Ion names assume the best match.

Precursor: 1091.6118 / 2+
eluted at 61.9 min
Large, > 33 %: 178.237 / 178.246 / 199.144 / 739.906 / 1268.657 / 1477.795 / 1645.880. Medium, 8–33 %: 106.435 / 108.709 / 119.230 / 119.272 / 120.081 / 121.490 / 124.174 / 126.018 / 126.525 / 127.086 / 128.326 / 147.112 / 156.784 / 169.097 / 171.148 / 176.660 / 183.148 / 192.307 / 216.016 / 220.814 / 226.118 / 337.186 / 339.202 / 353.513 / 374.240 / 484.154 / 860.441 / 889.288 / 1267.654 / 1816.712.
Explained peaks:
* 147.112 = y1
* 171.148 = a2
* 199.144 = b2
* 226.118 = internal GPA
* 337.186 = internal PAPA
* 339.202 = internal IGPA
* 1267.654 = y11
* 1268.657 = y11+i
* 1477.795 = y13
* 1645.880 = y15
ID: VVIGPAPAPITEYELMIAGIK
Match probability: 0.90
Alternative assignments: -
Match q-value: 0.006
Observed mass: 2181.209 Da

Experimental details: Biological source: Prevotella intermedia ATCC 25611 = DSM 20706. The sample: strain: ATCC 25611; medium: brain-heart infusion and tryptic soy broth with hemin, vitamin K and cysteine; time: 24 h growth. Digested with trypsin. Mass spectrometer: Orbitrap Fusion Lumos. Fragmentation method: HCD.